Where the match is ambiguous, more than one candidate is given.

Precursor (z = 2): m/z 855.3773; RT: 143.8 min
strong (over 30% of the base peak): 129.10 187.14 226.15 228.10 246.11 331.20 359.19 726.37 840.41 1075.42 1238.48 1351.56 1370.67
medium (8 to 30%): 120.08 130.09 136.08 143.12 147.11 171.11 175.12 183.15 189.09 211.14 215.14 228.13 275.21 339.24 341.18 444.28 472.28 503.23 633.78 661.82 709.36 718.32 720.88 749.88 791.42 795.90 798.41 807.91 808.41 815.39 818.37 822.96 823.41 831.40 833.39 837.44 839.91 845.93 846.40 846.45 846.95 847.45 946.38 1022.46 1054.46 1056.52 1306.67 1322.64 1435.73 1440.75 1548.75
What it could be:
- STGLLYEC[Nethylmaleimide]SQC[Nethylmaleimide]QK - near certain, 99%
Modified residues: N-ethylmaleimide on C8 and N-ethylmaleimide on C11
Formula: C72H112N18O26S2
Matched intensity: 44%
Backbone bonds with an ion: 9 of 12
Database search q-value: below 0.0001
Protein match: Ubiquitin carboxyl-terminal hydrolase 16/45 (Usp16-45, Q9W4C3)
Organism: Drosophila melanogaster
Stretches of unproven order: S1-T2, S9-Q10, C11-Q12
Fragment assignments: y1 = 147.11; y3 = 503.23; y5 = 718.32; y6 = 946.38; y7 = 1075.42; y8 = 1238.48; y9 = 1351.56; b2 = 189.09; b3 = 246.11; b4 = 359.19; b5 = 472.28; y1-H2O = 129.10; y1-NH3 = 130.09; b3-H2O = 228.10; b4-H2O = 341.18; a4 = 331.20; a5 = 444.28; immonium Y = 136.08

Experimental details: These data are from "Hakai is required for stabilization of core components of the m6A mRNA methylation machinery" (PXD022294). Species sampled: Drosophila melanogaster. Conditions of this sample: strain: S2R+; material: cells; genotype: control knockdown (lacZ dsRNA). Protease for the digest: trypsin. Instrument and fragmentation method: Q Exactive Plus, HCD.